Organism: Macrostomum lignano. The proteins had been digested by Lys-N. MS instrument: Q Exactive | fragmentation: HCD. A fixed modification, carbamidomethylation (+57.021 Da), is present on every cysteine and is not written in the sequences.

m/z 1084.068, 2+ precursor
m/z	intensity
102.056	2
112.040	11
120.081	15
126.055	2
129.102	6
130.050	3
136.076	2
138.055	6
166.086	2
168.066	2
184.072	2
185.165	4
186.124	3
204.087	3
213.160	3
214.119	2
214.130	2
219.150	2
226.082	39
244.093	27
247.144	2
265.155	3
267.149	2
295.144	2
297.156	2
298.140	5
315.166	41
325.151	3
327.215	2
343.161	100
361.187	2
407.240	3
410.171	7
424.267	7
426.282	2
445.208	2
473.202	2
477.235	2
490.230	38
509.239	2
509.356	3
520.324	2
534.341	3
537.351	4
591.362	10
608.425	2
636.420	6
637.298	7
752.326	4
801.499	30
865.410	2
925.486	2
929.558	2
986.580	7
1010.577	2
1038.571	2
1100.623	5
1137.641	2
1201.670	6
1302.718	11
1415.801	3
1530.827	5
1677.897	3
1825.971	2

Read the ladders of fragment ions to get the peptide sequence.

With m/z 1084.068 and charge 2+, the precursor has a neutral mass of 2166.121 Da.

The y series goes from the C-terminus, and its starting value is water plus a proton (19.018):
y1 166.086: +147.068 = F
y2 265.155: +99.069 = V
y4 534.341: +269.186 = possibly L/I + R (order not shown)
y5 591.362: +57.021 = G
y7 801.499: +210.137 = possibly L/I + P (order not shown)
y8 929.558: +128.059 = Q
y9 986.580: +57.022 = G
y10 1100.623: +114.043 = N
y11 1201.670: +101.047 = T
y12 1302.718: +101.048 = T
y13 1415.801: +113.083 = L/I
y14 1530.827: +115.026 = D
y15 1677.897: +147.070 = F
Beyond the last y ion, up to the whole peptide (MH+): 489.23 = a stretch that the mass alone does not identify

The b ladder begins at 1.007 (a proton) and is read from the N-terminus:
b1 130.050: +129.043 = tentatively E
b2 244.093: +114.043 = N
b3 343.161: +99.068 = V
b4 490.230: +147.069 = F
b5 637.298: +147.068 = F
b6 752.326: +115.028 = D
b7 865.410: +113.084 = L/I

Result: {129.043}NVFFDLTTNGQ{210.137}G{269.186}VF, incomplete where a mass is shown. Read L as L or I.

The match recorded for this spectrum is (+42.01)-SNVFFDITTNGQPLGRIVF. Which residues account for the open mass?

129.043: (+42.01)-S, 129.043 by calculation
210.137: PL, 210.137 by calculation
269.186: RI, 269.185 by calculation
Calculated mass 2166.111 Da; observed 2166.121 Da.

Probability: 99%
Explained peaks:
102.056	a1+
120.081	imm(F)
130.050	b1+
166.086	y1+
185.165	int(IV-CO)
186.124	int(NV-CO)
213.160	int(IV)
214.119	int(NV)
214.130	int(GR)
226.082	b2-H2O+
244.093	b2+
247.144	y2-H2O+
265.155	y2+
267.149	int(FF-CO)
295.144	int(FF)
315.166	a3+
325.151	b3-H2O+
327.215	int(LGR)
343.161	b3+
361.187	int(NVF)
410.171	int(FFD)
424.267	int(PLGR)
426.282	int(GRIV)
473.202	b4-NH3+
477.235	int(FDIT)
490.230	b4+
509.239	int(VFFD)
534.341	y4+
537.351	int(PLGRI)
591.362	y5+
636.420	int(PLGRIV)
637.298	b5+
752.326	b6+
801.499	y7+
865.410	b7+
929.558	y8+
986.580	y9+
1100.623	y10+
1201.670	y11+
1302.718	y12+
1415.801	y13+
1530.827	y14+
1677.897	y15+